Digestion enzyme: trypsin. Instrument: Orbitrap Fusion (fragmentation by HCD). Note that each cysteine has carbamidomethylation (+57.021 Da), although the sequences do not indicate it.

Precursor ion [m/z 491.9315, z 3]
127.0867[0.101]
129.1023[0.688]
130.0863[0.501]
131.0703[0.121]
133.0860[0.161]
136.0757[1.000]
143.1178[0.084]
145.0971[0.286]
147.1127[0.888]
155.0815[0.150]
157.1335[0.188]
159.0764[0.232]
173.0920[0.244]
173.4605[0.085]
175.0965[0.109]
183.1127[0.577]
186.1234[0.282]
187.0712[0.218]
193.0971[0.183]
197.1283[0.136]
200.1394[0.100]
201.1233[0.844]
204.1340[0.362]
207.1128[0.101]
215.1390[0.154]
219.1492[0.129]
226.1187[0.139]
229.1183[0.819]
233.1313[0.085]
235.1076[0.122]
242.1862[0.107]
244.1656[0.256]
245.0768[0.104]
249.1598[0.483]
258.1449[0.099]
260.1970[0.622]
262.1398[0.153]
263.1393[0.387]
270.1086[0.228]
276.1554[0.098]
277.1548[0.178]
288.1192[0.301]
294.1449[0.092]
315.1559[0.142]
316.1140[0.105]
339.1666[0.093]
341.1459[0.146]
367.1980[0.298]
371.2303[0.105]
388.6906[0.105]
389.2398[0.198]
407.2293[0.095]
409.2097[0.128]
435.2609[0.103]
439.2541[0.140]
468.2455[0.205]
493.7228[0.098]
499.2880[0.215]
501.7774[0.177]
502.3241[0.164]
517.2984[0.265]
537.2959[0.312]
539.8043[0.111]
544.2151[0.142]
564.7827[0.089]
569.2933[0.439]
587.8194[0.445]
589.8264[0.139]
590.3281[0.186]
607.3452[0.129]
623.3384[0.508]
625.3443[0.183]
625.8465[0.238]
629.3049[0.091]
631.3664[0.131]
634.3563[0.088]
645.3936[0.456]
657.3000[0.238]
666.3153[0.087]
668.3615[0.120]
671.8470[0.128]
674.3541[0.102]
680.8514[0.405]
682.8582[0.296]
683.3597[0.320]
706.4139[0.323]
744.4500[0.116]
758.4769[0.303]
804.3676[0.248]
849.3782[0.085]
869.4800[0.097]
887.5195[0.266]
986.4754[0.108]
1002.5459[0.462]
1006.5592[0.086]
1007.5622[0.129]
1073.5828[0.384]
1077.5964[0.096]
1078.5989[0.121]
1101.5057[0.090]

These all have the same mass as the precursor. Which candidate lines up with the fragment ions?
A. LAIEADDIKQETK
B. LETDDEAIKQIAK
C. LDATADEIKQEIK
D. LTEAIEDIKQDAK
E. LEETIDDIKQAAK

Answer: C (LDATADEIKQEIK).

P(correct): 0.99
Annotated peaks: y1-H2O (129.1023); y1-NH3 (130.0863); y1 (147.1127); a2 (201.1233); b2 (229.1183); y2-H2O (242.1862); y2 (260.1970); internal DAT-H2O (270.1086); internal DAT (288.1192); internal ADE (316.1140); y3-H2O (371.2303); y3 (389.2398); y7-H2O^2+ (435.2609); y4-H2O (499.2880); y8^2+ (501.7774); y4 (517.2984); y9^2+ (537.2959); y10^2+ (587.8194); y11^2+ (623.3384); y5 (645.3936); y12-H2O^2+ (671.8470); y12^2+ (680.8514); y6 (758.4769); y7 (887.5195); y8 (1002.5459); y9 (1073.5828)
Likely interfering peptide: GYEHGIFVTTYGK, charge 3, m/z 491.25; its peaks: y2 (204.1340); y3 (367.1980); y4 (468.2455); b5 (544.2151); y5 (569.2933); b6 (657.3000); y6 (668.3615); b7 (804.3676)